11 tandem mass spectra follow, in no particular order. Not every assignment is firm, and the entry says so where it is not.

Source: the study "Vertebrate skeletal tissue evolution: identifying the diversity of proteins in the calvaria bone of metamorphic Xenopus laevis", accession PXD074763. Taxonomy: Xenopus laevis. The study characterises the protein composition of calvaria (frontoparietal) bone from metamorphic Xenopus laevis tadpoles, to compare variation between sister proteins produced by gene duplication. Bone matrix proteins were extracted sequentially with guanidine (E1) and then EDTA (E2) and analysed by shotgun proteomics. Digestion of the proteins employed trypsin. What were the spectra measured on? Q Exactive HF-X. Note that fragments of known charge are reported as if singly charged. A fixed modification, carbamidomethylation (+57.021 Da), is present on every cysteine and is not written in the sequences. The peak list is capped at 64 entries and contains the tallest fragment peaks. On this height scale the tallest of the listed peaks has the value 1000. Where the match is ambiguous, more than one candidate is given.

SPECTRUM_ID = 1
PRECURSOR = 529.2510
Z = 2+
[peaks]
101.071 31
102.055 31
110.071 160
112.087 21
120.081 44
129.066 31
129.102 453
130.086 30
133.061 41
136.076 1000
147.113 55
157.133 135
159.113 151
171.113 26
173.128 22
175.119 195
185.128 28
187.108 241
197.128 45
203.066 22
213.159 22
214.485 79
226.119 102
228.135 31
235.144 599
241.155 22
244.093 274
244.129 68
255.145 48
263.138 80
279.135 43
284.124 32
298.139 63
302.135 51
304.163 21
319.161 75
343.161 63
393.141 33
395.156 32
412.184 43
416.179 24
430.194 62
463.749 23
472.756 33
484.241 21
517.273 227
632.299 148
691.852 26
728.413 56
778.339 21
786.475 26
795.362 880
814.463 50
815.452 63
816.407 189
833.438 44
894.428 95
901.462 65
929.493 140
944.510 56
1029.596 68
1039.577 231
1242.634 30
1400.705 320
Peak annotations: 175.12: y1 +R, 304.16: y2 +E, 517.27: y4 +NV, 632.30: y5 +D, 795.36: y6 +Y, 894.43: y7 +V, 263.14: b2 +YV, 778.34: y6-NH3, 235.14: a2, 343.16: internal NVE, 393.14: internal YDN, 102.06: imm(E), 112.09: imm(R-NH3), 136.08: imm(Y)
Best match: YVYDNVER (0.99)
Cleavages seen: 6 of 7
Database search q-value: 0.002
Order taken from the database: N5-V6

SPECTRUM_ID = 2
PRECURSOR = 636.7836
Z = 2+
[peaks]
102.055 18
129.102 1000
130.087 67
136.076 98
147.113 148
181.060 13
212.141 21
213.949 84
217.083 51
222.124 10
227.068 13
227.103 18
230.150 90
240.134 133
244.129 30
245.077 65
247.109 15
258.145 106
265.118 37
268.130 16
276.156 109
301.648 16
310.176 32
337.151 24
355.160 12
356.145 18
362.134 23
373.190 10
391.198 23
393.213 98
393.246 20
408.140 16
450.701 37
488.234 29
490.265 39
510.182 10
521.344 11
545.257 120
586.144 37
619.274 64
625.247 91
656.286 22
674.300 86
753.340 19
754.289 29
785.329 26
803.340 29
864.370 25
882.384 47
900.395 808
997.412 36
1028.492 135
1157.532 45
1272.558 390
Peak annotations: 147.11: y1 +K, 276.16: y2 +E, 488.23: y4 +PD, 545.26: y5 +G, 674.30: y6 +E, 803.34: y7 +E, 900.40: y8 +P, 450.70: y8²⁺, 1028.49: y9 +K, 1157.53: y10 +E, 245.08: b2 +DE, 785.33: b7, 882.38: b8 +P, 997.41: b9 +D, 129.10: y1-H2O, 130.09: y1-NH3, 258.15: y2-H2O, 656.29: y6-H2O, 227.07: b2-H2O, 355.16: b3-H2O, 356.15: b3-NH3, 864.37: b8-H2O, 217.08: a2, 1272.56: p, 227.10: internal PE, 625.25: internal PEEGPD, 102.06: imm(E)
Best match: DEKPEEGPDEK (0.99)
Cleavages seen: 10 of 10
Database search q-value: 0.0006
Order taken from the database: none

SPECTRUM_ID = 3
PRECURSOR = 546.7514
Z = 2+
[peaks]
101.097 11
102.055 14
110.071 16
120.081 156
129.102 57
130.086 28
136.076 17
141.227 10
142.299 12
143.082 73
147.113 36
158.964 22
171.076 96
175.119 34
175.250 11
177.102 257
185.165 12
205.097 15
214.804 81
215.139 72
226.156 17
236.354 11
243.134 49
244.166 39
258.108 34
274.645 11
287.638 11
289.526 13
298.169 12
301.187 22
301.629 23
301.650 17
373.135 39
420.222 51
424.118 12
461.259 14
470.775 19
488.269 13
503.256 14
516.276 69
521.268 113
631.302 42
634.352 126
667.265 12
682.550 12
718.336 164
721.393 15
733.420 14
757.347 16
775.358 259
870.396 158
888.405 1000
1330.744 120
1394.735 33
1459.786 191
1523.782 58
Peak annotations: 147.11: y1 +K, 244.17: y2 +P, 301.19: y3 +G, 516.28: y6 +GAS, 631.30: y7 +D, 718.34: y8 +S, 775.36: y9 +G, 888.41: y10 +P[+15.9949], 205.10: b2 +GF, 129.10: y1-H2O, 130.09: y1-NH3, 226.16: y2-H2O, 757.35: y9-H2O, 870.40: y10-H2O, 177.10: a2, 143.08: internal P[+15.9949]G-CO, 171.08: internal P[+15.9949]G, 258.11: internal P[+15.9949]GS, 373.14: internal P[+15.9949]GSD, 120.08: imm(F)
Best match: GFP[+15.9949]GSDGASGPK (0.90)
Cleavages seen: 8 of 11
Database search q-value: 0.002
Order taken from the database: G1-F2, G7-S9

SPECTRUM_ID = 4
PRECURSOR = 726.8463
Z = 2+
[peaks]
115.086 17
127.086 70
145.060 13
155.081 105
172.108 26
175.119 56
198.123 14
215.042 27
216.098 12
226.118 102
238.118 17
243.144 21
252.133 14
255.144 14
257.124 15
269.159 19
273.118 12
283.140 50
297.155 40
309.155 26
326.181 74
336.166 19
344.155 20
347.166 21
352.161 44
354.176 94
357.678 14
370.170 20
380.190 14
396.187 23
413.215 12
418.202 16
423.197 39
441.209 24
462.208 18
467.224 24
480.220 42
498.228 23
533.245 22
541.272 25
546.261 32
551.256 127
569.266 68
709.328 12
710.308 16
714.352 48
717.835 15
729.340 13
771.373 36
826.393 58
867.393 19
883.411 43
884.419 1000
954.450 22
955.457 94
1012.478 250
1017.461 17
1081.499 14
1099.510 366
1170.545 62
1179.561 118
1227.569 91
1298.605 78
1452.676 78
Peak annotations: 175.12: y1 +R, 347.17: y3 +GD, 418.20: y4 +A, 546.26: y6 +GA, 714.35: y8 +PA, 771.37: y9 +G, 884.42: y10 +P[+15.9949], 955.46: y11 +A, 1012.48: y12 +G, 1099.51: y13 +S, 1170.55: y14 +A, 1227.57: y15 +G, 1298.61: y16 +A, 155.08: b2 +GP, 226.12: b3 +A, 283.14: b4 +G, 354.18: b5 +A, 441.21: b6 +S, 498.23: b7 +G, 569.27: b8 +A, 273.12: y2-NH3, 867.39: y10-NH3, 1081.50: y13-H2O, 336.17: b5-H2O, 423.20: b6-H2O, 480.22: b7-H2O, 551.26: b8-H2O, 127.09: a2, 198.12: a3, 255.14: a4, 326.18: a5, 413.22: a6, 541.27: a8, 717.84: p-H2O²⁺, 1452.68: p, 145.06: internal SG, 216.10: internal GAS, 257.12: internal GAAG, 297.16: internal PAGA, 396.19: internal P[+15.9949]GPAG, 467.22: internal P[+15.9949]GPAGA
Best match: GPAGASGAP[+15.9949]GPAGAAGDR (0.90)
Cleavages seen: 13 of 17
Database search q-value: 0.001
Order taken from the database: G1-P2, P11-A12, G13-A14, G16-D17

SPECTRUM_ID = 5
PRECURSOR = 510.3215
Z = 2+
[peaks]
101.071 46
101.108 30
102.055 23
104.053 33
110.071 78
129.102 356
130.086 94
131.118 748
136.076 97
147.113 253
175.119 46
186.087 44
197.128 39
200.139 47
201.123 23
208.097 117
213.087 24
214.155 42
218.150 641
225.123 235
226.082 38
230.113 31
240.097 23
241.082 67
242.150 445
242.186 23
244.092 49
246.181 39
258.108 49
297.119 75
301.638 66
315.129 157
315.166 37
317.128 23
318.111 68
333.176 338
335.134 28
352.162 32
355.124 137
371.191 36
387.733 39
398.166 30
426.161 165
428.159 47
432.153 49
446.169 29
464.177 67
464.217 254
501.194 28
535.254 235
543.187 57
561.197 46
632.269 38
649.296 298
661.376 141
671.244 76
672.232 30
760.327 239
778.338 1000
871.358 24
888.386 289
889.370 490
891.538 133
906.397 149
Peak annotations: 147.11: y1 +K, 246.18: y2 +V, 891.54: y8, 661.38: b6, 387.73: b7²⁺ +L, 129.10: y1-H2O, 130.09: y1-NH3, 101.11: a1, 101.07: imm(Q), 110.07: imm(H)
Best match: KPQGLHLVK (0.40)

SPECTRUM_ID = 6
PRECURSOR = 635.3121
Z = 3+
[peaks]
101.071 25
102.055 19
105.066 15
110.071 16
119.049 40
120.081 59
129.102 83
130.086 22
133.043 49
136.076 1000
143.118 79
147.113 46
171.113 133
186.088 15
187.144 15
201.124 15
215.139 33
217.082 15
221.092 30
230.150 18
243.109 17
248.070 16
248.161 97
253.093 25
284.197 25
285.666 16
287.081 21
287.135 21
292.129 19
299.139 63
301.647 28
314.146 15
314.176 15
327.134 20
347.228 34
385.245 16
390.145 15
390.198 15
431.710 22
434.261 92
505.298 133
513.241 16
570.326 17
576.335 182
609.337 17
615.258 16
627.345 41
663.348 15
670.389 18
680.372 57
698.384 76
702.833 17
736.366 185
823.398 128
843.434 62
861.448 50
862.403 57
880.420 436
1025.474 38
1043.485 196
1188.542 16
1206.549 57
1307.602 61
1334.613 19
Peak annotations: 147.11: y1 +K, 248.16: y2 +T, 347.23: y3 +V, 434.26: y4 +S, 505.30: y5 +A, 576.34: y6 +A, 736.37: y7 +C, 823.40: y8 +S, 880.42: y9 +G, 1043.49: y10 +Y, 1206.55: y11 +Y, 1334.61: y13 +GA, 171.11: b2 +VA, 284.20: b3 +L, 385.25: b4 +T, 570.33: b6 +GQ, 627.35: b7 +G, 698.38: b8 +A, 861.45: b9 +Y, 129.10: y1-H2O, 130.09: y1-NH3, 230.15: y2-H2O, 862.40: y9-H2O, 431.71: y9-H2O²⁺, 1025.47: y10-H2O, 513.24: y10-H2O²⁺, 1188.54: y11-H2O, 609.34: b7-H2O, 680.37: b8-H2O, 843.43: b9-H2O, 143.12: a2, 670.39: a8, 186.09: internal GQ, 187.14: internal LT-CO, 201.12: internal VT, 215.14: internal LT, 221.09: internal YG, 243.11: internal GQG, 248.07: internal SC, 287.14: internal TGQ, 292.13: internal GAY, 299.14: internal YY-CO, 314.15: internal GQGA, 327.13: internal YY, 390.15: internal SCAA, 101.07: imm(Q), 133.04: imm(C(cam)), 136.08: imm(Y)
Best match: VALTGQGAYYGSCAASVTK (0.99)
Cleavages seen: 16 of 18
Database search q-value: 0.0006
Order taken from the database: V1-A2, G5-Q6

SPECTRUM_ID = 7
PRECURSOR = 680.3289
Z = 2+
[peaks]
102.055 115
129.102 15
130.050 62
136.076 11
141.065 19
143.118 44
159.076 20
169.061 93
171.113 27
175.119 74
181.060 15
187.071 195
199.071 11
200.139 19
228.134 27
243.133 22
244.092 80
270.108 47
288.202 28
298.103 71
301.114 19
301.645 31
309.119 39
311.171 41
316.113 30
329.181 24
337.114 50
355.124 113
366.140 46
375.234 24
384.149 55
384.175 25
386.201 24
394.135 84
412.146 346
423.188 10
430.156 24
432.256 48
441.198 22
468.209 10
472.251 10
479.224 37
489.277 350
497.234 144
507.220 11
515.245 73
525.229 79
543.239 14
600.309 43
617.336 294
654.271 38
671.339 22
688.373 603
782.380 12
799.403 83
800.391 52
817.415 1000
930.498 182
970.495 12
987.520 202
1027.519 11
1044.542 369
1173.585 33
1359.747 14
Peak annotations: 175.12: y1 +R, 288.20: y2 +I, 375.23: y3 +S, 432.26: y4 +G, 489.28: y5 +G, 617.34: y6 +Q, 688.37: y7 +A, 817.42: y8 +E, 930.50: y9 +I, 987.52: y10 +G, 1044.54: y11 +G, 1173.59: y12 +E, 187.07: b2 +EG, 316.11: b3 +E, 430.16: b5 +GG, 543.24: b6 +I, 472.25: y5-NH3, 600.31: y6-NH3, 799.40: y8-H2O, 800.39: y8-NH3, 970.50: y10-NH3, 1027.52: y11-NH3, 169.06: b2-H2O, 298.10: b3-H2O, 355.12: b4-H2O, 412.15: b5-H2O, 525.23: b6-H2O, 654.27: b7-H2O, 102.06: a1, 159.08: a2, 515.25: a6, 143.12: internal GI-CO, 171.11: internal GI, 228.13: internal GGI, 243.13: internal IE, 244.09: internal GEG, 301.11: internal GEGG
Best match: EGEGGIEAQGGSIR (0.99)
Cleavages seen: 12 of 13
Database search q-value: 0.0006
Order taken from the database: E1-G2

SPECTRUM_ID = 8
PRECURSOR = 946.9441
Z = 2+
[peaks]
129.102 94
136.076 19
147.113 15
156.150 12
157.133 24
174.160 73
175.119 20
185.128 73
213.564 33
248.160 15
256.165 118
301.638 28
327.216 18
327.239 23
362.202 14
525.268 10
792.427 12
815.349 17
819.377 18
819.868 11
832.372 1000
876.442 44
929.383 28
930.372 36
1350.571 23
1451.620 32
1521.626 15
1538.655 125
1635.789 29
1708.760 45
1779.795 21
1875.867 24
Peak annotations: 147.11: y1 +K, 248.16: y2 +T, 362.20: y3 +N, 525.27: y4 +Y, 792.43: y7 +PLG, 1350.57: y11, 1451.62: y12 +T, 1538.66: y13 +S, 1708.76: y15 +AV, 1779.80: y16 +A, 185.13: b2 +IA, 256.17: b3 +A, 129.10: y1-H2O, 1521.63: y13-NH3, 157.13: a2, 136.08: imm(Y)
Best match: IAAVSTNDFCPLGYNTK + a sodium ion in place of a proton (+21.982 Da) (site open) (0.90)

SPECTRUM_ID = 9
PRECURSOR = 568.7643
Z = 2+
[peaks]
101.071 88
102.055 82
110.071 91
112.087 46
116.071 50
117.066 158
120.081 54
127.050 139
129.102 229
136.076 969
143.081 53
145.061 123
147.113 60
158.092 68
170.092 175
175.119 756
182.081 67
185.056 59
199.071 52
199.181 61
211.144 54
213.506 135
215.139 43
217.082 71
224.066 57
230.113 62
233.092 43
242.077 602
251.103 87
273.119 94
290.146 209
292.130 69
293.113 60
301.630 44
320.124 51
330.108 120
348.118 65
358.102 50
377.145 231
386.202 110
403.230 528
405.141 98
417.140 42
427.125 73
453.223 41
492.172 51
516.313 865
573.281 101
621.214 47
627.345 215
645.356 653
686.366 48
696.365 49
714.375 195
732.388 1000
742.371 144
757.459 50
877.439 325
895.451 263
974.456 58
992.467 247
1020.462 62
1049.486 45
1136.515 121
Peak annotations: 175.12: y1 +R, 290.15: y2 +D, 403.23: y3 +L, 516.31: y4 +I, 645.36: y5 +E, 732.39: y6 +S, 895.45: y7 +Y, 992.47: y8 +D[-18.0106], 145.06: b2 +GS, 242.08: b3 +D[-18.0106], 405.14: b4 +Y, 492.17: b5 +S, 621.21: b6 +E, 158.09: y1-NH3, 273.12: y2-NH3, 386.20: y3-NH3, 627.35: y5-H2O, 714.38: y6-H2O, 877.44: y7-H2O, 974.46: y8-H2O, 127.05: b2-H2O, 224.07: b3-H2O, 117.07: a2, 377.15: a4, 1136.52: p, 185.06: internal SD[-18.0106], 199.07: internal SE-H2O, 217.08: internal SE, 233.09: internal YS-H2O, 251.10: internal YS, 330.11: internal SD[-18.0106]Y-H2O, 348.12: internal SD[-18.0106]Y, 102.06: imm(E), 112.09: imm(R-NH3), 136.08: imm(Y)
Best match: GSD[-18.0106]YSEILDR (0.85)
Cleavages seen: 8 of 9
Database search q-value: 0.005
Order taken from the database: G1-S2

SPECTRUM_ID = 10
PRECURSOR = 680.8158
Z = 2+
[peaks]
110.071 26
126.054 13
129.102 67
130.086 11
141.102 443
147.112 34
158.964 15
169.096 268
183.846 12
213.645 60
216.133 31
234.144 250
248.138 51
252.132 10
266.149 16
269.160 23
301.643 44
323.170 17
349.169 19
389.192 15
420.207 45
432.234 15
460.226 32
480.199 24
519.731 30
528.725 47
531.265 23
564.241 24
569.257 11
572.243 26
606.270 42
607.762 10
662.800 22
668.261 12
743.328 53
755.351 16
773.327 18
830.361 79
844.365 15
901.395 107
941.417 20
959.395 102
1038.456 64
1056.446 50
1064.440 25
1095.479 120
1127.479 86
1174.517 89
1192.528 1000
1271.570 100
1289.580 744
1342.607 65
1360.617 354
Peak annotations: 147.11: y1 +K, 234.14: y2 +S, 349.17: y3 +D, 420.21: y4 +A, 606.27: y6 +GE, 743.33: y7 +H, 830.36: y8 +S, 901.40: y9 +A, 1038.46: y10 +H, 519.73: y10²⁺, 1095.48: y11 +G, 1192.53: y12 +P, 1289.58: y13 +P, 169.10: b2 +AP, 266.15: b3 +P, 323.17: b4 +G, 460.23: b5 +H, 531.27: b6 +A, 755.35: b8 +SH, 941.42: b10 +GE, 1127.48: b12 +AD, 564.24: b12²⁺, 607.76: b13²⁺ +S, 129.10: y1-H2O, 130.09: y1-NH3, 216.13: y2-H2O, 1174.52: y12-H2O, 1271.57: y13-H2O, 248.14: b3-H2O, 141.10: a2, 432.23: a5, 1360.62: p, 252.13: internal PPG, 389.19: internal PPGH, 110.07: imm(H)
Best match: APPGHASHGEADSK (0.99)
Cleavages seen: 12 of 13
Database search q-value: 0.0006
Order taken from the database: G9-E10

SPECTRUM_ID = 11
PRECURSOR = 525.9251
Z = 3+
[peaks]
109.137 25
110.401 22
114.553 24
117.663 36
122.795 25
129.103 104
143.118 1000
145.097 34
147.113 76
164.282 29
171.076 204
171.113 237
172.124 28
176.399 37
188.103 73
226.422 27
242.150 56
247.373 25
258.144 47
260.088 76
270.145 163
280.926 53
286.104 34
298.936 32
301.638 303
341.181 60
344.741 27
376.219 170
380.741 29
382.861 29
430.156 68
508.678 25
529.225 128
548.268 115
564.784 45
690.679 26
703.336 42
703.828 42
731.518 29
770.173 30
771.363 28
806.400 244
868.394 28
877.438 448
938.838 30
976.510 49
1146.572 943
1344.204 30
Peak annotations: 147.11: y1 +K, 376.22: y4 +TGA, 548.27: y6 +GD, 877.44: y10, 976.51: y11 +V, 1146.57: y13 +P[+15.9949]G, 703.34: y16²⁺ +SGD, 171.11: b2 +GL, 258.14: b3 +S, 129.10: y1-H2O, 564.78: y13-H2O²⁺, 143.12: a2, 171.08: internal P[+15.9949]G, 260.09: internal SGD, 270.15: internal P[+15.9949]GV, 286.10: internal GDP[+15.9949]
Best match: GLSGDP[+15.9949]GVSGGKGDTGAK (0.40)